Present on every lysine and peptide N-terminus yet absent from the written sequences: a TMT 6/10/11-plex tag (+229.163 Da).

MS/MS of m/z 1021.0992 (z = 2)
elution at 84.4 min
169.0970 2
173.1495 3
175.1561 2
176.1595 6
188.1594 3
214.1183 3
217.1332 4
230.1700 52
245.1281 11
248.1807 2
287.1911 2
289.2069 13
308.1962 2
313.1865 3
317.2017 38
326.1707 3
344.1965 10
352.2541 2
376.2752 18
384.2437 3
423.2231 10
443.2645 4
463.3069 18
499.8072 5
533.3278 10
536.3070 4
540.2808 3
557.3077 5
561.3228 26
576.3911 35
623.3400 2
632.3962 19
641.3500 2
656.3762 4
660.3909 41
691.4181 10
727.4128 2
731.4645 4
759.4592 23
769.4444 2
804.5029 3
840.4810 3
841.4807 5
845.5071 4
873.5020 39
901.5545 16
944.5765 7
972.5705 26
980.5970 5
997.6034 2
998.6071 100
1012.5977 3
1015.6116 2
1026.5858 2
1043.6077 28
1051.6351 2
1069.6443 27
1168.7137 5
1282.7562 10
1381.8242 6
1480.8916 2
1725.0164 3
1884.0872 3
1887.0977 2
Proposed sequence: SPFVVNVAPPLDLSK
Confidence: 0.99
Chemical formula: C90[13C]8H159N19[15N]2O25; Mass error: -9.1 ppm; Intensity explained: 93%; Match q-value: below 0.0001; Species: Equus caballus; Stretches of unproven order: P2-F3
Matched peaks: {"int. AP": 169.0970, "int. VN": 214.1183, "int. PF-CO": 217.1332, "tag ion": 230.1700, "int. PF": 245.1281, "a(1)+": 289.2069, "int. PPL": 308.1962, "int. VVN": 313.1865, "b(1)+": 317.2017, "int. PLD": 326.1707, "int. PFV": 344.1965, "y(1)+": 376.2752, "int. PPLD": 423.2231, "int. PFVV": 443.2645, "y(2)+": 463.3069, "y(7)++": 499.8072, "a(3)+": 533.3278, "int. PPLDL": 536.3070, "int. PFVVN": 557.3077, "b(3)+": 561.3228, "y(3)+": 576.3911, "int. PPLDLS": 623.3400, "a(4)+": 632.3962, "int. PFVVNV": 656.3762, "b(4)+": 660.3909, "y(4)+": 691.4181, "a(5)+": 731.4645, "b(5)+": 759.4592, "y(5)+": 804.5029, "a(6)+": 845.5071, "b(6)+": 873.5020, "y(6)+": 901.5545, "a(7)+": 944.5765, "b(7)+": 972.5705, "y(7)-H2O+": 980.5970, "y(7)+": 998.6071, "prec-NH3++": 1012.5977, "a(8)+": 1015.6116, "b(8)-NH3+": 1026.5858, "b(8)+": 1043.6077, "y(8)-H2O+": 1051.6351, "y(8)+": 1069.6443, "y(9)+": 1168.7137, "y(10)+": 1282.7562, "y(11)+": 1381.8242, "y(12)+": 1480.8916, "y(14)+": 1725.0164}

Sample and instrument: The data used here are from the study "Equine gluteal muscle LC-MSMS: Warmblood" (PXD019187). Origin (species): Equus caballus. The sample: strain: Warmblood; material: gluteus medius muscle; mixed groups: myofibrillar myopathy and control horses in one TMT10 set; extract: RIPA buffer protein extract, tryptic peptides. Digested with trypsin. Instrument | Q Exactive HF.